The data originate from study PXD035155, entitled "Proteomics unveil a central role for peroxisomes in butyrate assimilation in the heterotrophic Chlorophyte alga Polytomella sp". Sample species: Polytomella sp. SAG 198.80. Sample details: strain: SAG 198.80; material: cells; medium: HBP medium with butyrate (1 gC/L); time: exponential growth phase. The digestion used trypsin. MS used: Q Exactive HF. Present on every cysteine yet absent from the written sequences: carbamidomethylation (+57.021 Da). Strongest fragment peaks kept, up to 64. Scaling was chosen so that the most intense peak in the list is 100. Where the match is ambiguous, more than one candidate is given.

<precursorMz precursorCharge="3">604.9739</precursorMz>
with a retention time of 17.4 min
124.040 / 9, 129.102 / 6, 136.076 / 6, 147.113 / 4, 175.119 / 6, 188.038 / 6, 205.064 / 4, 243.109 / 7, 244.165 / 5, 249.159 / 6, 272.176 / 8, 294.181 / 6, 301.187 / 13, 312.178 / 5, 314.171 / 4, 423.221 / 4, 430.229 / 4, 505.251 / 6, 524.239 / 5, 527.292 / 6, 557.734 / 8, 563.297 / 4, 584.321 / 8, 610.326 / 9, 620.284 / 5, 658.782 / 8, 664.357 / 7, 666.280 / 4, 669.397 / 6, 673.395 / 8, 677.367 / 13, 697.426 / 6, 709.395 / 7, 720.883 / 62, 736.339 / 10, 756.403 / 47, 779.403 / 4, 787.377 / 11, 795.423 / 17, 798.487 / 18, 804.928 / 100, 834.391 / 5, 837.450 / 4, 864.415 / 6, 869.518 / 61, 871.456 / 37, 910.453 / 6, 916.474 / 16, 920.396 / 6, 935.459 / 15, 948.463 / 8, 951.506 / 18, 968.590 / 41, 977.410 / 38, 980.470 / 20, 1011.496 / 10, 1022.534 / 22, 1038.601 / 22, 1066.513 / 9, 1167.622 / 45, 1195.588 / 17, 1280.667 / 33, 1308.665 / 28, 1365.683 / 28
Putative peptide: GM[Oxidation]PASWEANRPSVIGPK
Confidence: 0.99
Runners-up: nothing close
PTMs: oxidation on M2
Chemical formula: C79H125N23O24S
Calculated mass: 1811.8989 Da
Precursor mass error: +0.6 ppm
Intensity explained: 29%
Bond coverage: 9 of 16
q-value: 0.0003
Precursor neutral mass: 1811.900 Da
Ion assignments:
124.040 / 9 ?, 129.102 / 6 y1-18, 136.076 / 6 ?, 147.113 / 4 y1, 175.119 / 6 ?, 188.038 / 6 ?, 205.064 / 4 b2, 243.109 / 7 ?, 244.165 / 5 y2, 249.159 / 6 ?, 272.176 / 8 ?, 294.181 / 6 ?, 301.187 / 13 y3, 312.178 / 5 ?, 314.171 / 4 ?, 423.221 / 4 ?, 430.229 / 4 ?, 505.251 / 6 ?, 524.239 / 5 ?, 527.292 / 6 ?, 557.734 / 8 ?, 563.297 / 4 ?, 584.321 / 8 ?, 610.326 / 9 ?, 620.284 / 5 ?, 658.782 / 8 ?, 664.357 / 7 ?, 666.280 / 4 ?, 669.397 / 6 ?, 673.395 / 8 ?, 677.367 / 13 y12^2, 697.426 / 6 y7, 709.395 / 7 ?, 720.883 / 62 y13^2, 736.339 / 10 ?, 756.403 / 47 y14^2, 779.403 / 4 ?, 787.377 / 11 ?, 795.423 / 17 ?, 798.487 / 18 ?, 804.928 / 100 y15^2, 834.391 / 5 ?, 837.450 / 4 ?, 864.415 / 6 ?, 869.518 / 61 ?, 871.456 / 37 ?, 910.453 / 6 ?, 916.474 / 16 ?, 920.396 / 6 ?, 935.459 / 15 ?, 948.463 / 8 ?, 951.506 / 18 ?, 968.590 / 41 ?, 977.410 / 38 ?, 980.470 / 20 ?, 1011.496 / 10 ?, 1022.534 / 22 ?, 1038.601 / 22 y10, 1066.513 / 9 ?, 1167.622 / 45 ?, 1195.588 / 17 ?, 1280.667 / 33 ?, 1308.665 / 28 ?, 1365.683 / 28 ?